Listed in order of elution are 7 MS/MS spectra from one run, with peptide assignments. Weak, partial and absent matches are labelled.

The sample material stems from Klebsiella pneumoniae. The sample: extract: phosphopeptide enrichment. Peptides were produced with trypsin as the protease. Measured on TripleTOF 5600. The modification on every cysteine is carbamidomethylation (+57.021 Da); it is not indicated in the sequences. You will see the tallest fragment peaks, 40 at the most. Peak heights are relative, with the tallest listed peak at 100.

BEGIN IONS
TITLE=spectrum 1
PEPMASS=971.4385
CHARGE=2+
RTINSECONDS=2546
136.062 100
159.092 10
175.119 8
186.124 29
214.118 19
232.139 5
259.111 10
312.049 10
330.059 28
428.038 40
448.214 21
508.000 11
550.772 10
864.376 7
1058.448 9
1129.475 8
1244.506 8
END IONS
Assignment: NVLGWQDAGHAETDSEGR
Probability: 90%
Also possible: none in contention
PTMs: none
Mass error: +0.6 ppm
Labelled peaks:
| m/z | ion |
|---|---|
| 186.12 | a2 |
| 448.21 | y4 |
| 214.12 | b2 |
| 159.09 | imm. W |
| 1058.45 | y10 |
| 175.12 | y1 |
| 1244.51 | y12 |
| 1129.48 | y11 |
| 864.38 | y8 |
| 232.14 | y2 |

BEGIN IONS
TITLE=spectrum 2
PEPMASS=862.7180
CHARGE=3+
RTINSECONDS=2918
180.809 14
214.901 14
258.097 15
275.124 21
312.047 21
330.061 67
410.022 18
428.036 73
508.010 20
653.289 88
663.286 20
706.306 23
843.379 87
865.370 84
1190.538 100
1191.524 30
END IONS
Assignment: HHEYLYHVMDAPEVPDAEYDR
Probability: 90%
Also possible: none in contention
PTMs: none
Mass error: +1.6 ppm
From protein: DNA ligase (ligA, A6TC47)
Taxon: Klebsiella pneumoniae
Labelled peaks:
| m/z | ion |
|---|---|
| 1190.54 | y10 |
| 653.29 | y5 |
| 843.38 | b6 |
| 865.37 | y7 |
| 275.12 | b2 |
| 663.29 | b10^2+ |

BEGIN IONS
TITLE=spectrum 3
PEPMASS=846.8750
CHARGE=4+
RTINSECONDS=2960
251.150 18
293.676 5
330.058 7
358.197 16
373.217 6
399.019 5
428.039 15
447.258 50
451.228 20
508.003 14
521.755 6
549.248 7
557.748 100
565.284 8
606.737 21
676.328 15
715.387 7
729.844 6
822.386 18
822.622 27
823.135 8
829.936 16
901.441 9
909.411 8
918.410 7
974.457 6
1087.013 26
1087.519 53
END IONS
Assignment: S(ph)RQSSERDADPQINFDDVDLDADEGRPTR
Probability: 30%
Also possible: SRQS(ph)SERDADPQINFDDVDLDADEGRPTR (prob. 30%); SRQSS(ph)ERDADPQINFDDVDLDADEGRPTR (prob. 30%)
These differ only in where the modification sits.
Labelled peaks for the first candidate:
| m/z | ion |
|---|---|
| 557.75 | b10-H3PO4^2+ |
| 1087.52 | y19^2+ 13C |
| 1087.01 | y19^2+ |
| 606.74 | b10^2+ |
| 451.23 | y8^2+ |
| 822.39 | parent-H3PO4^4+ |
| 358.20 | y6^2+ |
| 565.28 | y10^2+ |
| 715.39 | y6 |
| 373.22 | y3 |
| 974.46 | y17^2+ |
| 729.84 | y13^2+ |
| 293.68 | y5^2+ |

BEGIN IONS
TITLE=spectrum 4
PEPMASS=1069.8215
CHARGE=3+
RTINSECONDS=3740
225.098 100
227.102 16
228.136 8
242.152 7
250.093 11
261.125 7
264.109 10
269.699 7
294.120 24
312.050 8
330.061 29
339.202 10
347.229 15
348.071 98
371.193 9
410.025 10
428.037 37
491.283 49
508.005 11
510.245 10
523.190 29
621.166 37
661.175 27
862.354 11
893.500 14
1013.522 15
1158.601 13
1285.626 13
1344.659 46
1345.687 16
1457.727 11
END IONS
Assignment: SHS(ph)NDPELQEYLEQLGEHQTTSIGSSLK
Probability: 90%
Also possible: none in contention
PTMs: phosphorylation on S3
Mass error: +0.7 ppm
From protein: 3'(2'),5'-bisphosphate nucleotidase CysQ (cysQ, A6THC5)
Taxon: Klebsiella pneumoniae
Labelled peaks:
| m/z | ion |
|---|---|
| 225.10 | b2 |
| 491.28 | y5 |
| 1344.66 | y13 |
| 621.17 | b5 |
| 523.19 | b5-H3PO4 |
| 294.12 | b3-H3PO4 |
| 227.10 | internal PE |
| 347.23 | y3 |
| 893.50 | y9 |
| 1285.63 | y23-NH3^2+ |
| 1158.60 | y11 |
| 371.19 | internal ELQ |
| 242.15 | internal LQ |

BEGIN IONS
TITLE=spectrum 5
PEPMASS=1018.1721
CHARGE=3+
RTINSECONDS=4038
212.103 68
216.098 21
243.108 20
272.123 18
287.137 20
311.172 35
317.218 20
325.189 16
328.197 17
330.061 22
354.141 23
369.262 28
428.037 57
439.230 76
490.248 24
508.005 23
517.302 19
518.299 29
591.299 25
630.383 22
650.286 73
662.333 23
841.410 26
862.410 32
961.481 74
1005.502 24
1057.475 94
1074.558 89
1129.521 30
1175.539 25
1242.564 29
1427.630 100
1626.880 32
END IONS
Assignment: RLVTY(ph)QTDANGQPVNQILVEAATDIDK
Probability: 85%
Also possible: none in contention
PTMs: phosphorylation on Y5
Mass error: +1.0 ppm
From protein: Succinate--CoA ligase [ADP-forming] subunit beta (sucC, A6T6F6)
Taxon: Klebsiella pneumoniae
Labelled peaks:
| m/z | ion |
|---|---|
| 1427.63 | b12 |
| 1057.48 | b8 |
| 1074.56 | y10 |
| 439.23 | internal QPVN |
| 961.48 | y9 |
| 650.29 | b11^2+ |
| 311.17 | internal PVN |
| 862.41 | y8 |
| 1242.56 | b10 |
| 369.26 | b3 |
| 841.41 | b6 |
| 591.30 | y5 |
| 490.25 | y4 |
| 662.33 | y6 |
| 243.11 | internal NQ |
| 272.12 | internal EAA |
| 325.19 | internal QPV |

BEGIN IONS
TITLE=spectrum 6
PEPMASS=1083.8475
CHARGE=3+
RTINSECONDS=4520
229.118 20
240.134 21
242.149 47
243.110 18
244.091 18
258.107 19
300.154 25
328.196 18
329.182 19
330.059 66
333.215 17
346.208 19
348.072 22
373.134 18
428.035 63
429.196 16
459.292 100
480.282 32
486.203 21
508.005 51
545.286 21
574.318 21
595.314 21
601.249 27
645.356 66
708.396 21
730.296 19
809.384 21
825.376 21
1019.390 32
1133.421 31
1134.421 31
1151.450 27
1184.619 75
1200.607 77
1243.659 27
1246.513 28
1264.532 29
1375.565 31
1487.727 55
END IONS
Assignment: EILGEHY(ph)DNIEQKIEDIDQEIADLQAK
Probability: 90%
Also possible: none in contention
PTMs: phosphorylation on Y7
Mass error: +2.5 ppm
Labelled peaks:
| m/z | ion |
|---|---|
| 459.29 | y4 |
| 645.36 | y6 |
| 1487.73 | y13 |
| 242.15 | internal LQ |
| 1019.39 | b8-H2O |
| 1134.42 | b9-NH3 |
| 1375.57 | b11-H2O |
| 1133.42 | b9-H2O |
| 1264.53 | b10 |
| 1246.51 | b10-H2O |
| 1151.45 | b9 |
| 1243.66 | y11 |
| 300.15 | internal LGE |
| 825.38 | b13^2+ |
| 574.32 | y5 |
| 229.12 | internal DI |
| 346.21 | y3 |
| 258.11 | internal EQ |
| 329.18 | y3-NH3 |
| 373.13 | internal DQE |
| 328.20 | y3-H2O |
| 429.20 | internal EIAD |

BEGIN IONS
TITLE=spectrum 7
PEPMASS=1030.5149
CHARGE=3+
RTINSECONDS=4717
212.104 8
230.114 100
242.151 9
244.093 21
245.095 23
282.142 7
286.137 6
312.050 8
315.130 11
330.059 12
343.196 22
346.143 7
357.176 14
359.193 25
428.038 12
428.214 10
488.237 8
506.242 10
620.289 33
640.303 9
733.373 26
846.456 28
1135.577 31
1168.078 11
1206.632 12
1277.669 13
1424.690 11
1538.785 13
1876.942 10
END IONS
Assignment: TQLQDAVPM(ox)TLGQEFHAFNVLLNEETK
Probability: 90%
Also possible: none in contention
PTMs: oxidation on M9
Mass error: +1.7 ppm
Labelled peaks:
| m/z | ion |
|---|---|
| 230.11 | b2 |
| 620.29 | y5 |
| 846.46 | y7 |
| 733.37 | y6 |
| 359.19 | y3-H2O |
| 245.10 | internal PM(ox) |
| 343.20 | b3 |
| 244.09 | internal QD |
| 357.18 | internal LQD |
| 1277.67 | y11 |
| 1206.63 | y10 |
| 315.13 | internal QDA |
| 428.21 | internal LQDA |
| 506.24 | y4 |
| 242.15 | internal QL |
| 212.10 | b2-H2O |
| 488.24 | y4-H2O |
| 346.14 | internal PM(ox)T |
| 286.14 | internal DAV |